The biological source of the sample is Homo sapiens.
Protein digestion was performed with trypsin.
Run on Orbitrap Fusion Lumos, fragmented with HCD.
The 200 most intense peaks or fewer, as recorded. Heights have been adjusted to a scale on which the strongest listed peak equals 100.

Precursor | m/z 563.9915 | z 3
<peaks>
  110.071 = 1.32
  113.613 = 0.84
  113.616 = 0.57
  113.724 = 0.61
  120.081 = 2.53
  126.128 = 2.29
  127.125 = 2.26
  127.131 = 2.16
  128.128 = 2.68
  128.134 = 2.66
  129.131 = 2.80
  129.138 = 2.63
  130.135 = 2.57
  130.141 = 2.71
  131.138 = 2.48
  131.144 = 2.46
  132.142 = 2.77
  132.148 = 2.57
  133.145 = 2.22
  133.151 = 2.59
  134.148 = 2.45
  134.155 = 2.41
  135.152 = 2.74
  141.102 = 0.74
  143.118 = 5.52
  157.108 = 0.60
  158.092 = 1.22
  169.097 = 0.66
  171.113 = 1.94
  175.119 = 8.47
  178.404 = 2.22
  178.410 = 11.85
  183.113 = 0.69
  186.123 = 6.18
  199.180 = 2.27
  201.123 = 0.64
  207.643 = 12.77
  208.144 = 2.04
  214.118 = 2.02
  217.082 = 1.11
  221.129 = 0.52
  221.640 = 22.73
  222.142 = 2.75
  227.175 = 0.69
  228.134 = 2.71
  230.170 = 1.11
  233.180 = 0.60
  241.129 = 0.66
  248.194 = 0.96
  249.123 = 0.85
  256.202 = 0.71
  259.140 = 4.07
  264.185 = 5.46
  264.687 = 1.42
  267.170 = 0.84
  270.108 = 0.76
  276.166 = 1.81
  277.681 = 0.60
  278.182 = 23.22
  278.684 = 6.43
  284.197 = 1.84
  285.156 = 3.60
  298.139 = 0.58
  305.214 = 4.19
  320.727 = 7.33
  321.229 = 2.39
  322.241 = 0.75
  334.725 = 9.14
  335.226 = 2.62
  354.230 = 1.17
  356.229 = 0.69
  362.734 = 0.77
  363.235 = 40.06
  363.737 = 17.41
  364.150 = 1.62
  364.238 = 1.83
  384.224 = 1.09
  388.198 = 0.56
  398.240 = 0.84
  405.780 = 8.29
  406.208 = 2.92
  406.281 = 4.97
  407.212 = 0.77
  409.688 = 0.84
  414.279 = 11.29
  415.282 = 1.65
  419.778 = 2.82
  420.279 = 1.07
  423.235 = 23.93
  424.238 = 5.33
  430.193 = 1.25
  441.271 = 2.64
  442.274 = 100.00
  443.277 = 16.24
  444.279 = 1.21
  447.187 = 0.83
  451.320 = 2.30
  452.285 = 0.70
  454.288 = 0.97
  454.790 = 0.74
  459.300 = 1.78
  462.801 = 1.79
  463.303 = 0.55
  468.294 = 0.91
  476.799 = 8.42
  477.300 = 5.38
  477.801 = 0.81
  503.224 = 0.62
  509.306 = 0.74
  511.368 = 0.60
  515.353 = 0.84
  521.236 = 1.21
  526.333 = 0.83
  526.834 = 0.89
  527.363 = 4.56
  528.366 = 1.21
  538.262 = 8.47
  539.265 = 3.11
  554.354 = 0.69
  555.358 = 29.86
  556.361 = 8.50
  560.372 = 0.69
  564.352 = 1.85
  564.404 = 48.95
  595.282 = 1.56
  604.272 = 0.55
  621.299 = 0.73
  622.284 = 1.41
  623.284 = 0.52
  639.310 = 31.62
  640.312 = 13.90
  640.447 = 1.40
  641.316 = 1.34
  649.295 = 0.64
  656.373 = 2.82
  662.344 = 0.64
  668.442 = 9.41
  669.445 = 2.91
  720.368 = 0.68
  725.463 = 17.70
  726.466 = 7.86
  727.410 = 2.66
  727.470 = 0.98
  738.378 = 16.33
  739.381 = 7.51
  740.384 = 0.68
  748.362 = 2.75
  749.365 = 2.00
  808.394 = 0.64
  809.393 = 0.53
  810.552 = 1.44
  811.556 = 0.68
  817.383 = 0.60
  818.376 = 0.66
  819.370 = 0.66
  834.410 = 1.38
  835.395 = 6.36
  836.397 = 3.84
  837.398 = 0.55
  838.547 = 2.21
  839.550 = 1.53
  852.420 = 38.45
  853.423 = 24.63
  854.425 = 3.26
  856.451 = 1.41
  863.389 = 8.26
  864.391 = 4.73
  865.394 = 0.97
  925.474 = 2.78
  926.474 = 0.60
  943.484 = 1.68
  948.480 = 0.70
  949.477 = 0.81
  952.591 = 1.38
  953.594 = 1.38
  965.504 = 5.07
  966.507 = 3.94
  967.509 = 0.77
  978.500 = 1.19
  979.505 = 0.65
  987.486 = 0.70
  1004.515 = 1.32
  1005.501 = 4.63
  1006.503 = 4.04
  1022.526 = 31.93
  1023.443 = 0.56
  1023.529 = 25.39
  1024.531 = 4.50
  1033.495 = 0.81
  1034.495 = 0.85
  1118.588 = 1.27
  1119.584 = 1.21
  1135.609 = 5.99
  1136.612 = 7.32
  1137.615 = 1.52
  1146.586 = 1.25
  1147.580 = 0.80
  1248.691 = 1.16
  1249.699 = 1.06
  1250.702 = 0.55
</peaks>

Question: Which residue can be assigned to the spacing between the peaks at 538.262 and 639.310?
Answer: The spacing comes out at 101.048. That corresponds to threonine (T), residue mass 101.048.

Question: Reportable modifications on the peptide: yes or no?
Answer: Reportable modification: yes; a TMTpro tag on the N-terminus.

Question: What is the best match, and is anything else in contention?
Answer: (tmtpro)-HLLGINVTDFTR (confidence 0.99)

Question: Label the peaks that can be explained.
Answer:
110.07 imm(H)
120.08 imm(F)
126.13 tag reporter
127.13 tag reporter
127.13 tag reporter
128.13 tag reporter
128.13 tag reporter
129.13 tag reporter
129.14 tag reporter
130.14 tag reporter
130.14 tag reporter
131.14 tag reporter
131.14 tag reporter
132.14 tag reporter
132.15 tag reporter
133.15 tag reporter
133.15 tag reporter
134.15 tag reporter
134.16 tag reporter
135.15 tag reporter
143.12 internal-LG-CO
157.11 y1-H2O
158.09 y1-NH3
171.11 internal-LG
175.12 y1
183.11 internal-VT-H2O
186.12 internal-NV-CO
199.18 internal-LL-CO
201.12 internal-VT
214.12 internal-NV
217.08 internal-TD
221.13 internal-FT-CO
221.64 b1++
222.14 b1++ 13C
227.18 internal-LL
228.13 internal-IN
249.12 internal-FT
259.14 y2-NH3
276.17 y2
278.18 b2++
278.68 b2++ 13C
284.20 internal-LLG
285.16 internal-GIN
305.21 whole tag
334.73 b3++
335.23 b3++ 13C
354.23 b4-H2O++
363.24 b4++
363.74 b4++ 13C
364.15 internal-TDF
364.24 b4++ 13C2
384.22 internal-GINV
398.24 internal-LGIN
406.21 y3-NH3
407.21 y3-NH3 13C
414.28 a1
415.28 a1 13C
419.78 b5++
420.28 b5++ 13C
423.24 y3
424.24 y3 13C
430.19 internal-NVTD
442.27 b1
443.28 b1 13C
444.28 b1 13C2
476.80 b6++
477.30 b6++ 13C
477.80 b6++ 13C2
521.24 y4-NH3
526.33 b7++
526.83 b7++ 13C
527.36 a2
528.37 a2 13C
538.26 y4
539.27 y4 13C
555.36 b2
556.36 b2 13C
621.30 y5-H2O
622.28 y5-NH3
623.28 y5-NH3 13C
639.31 y5
640.31 y5 13C
640.45 a3
641.32 y5 13C2
668.44 b3
669.45 b3 13C
720.37 y6-H2O
725.46 b4
726.47 b4 13C
727.47 b4 13C2
738.38 y6
739.38 y6 13C
740.38 y6 13C2
810.55 a5
811.56 a5 13C
834.41 y7-H2O
835.40 y7-NH3
836.40 y7-NH3 13C
837.40 y7-NH3 13C2
838.55 b5
839.55 b5 13C
852.42 y7
853.42 y7 13C
854.43 y7 13C2
948.48 y8-NH3
949.48 y8-NH3 13C
952.59 b6
953.59 b6 13C
965.50 y8
966.51 y8 13C
967.51 y8 13C2
1004.52 y9-H2O
1005.50 y9-NH3
1006.50 y9-NH3 13C
1022.53 y9
1023.53 y9 13C
1024.53 y9 13C2
1118.59 y10-NH3
1119.58 y10-NH3 13C
1135.61 y10
1136.61 y10 13C
1137.62 y10 13C2
1248.69 y11
1249.70 y11 13C
1250.70 y11 13C2

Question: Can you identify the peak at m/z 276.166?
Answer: The peak at m/z 276.166 is assigned to y2, which represents the last 2 residues (TR), charge 1+.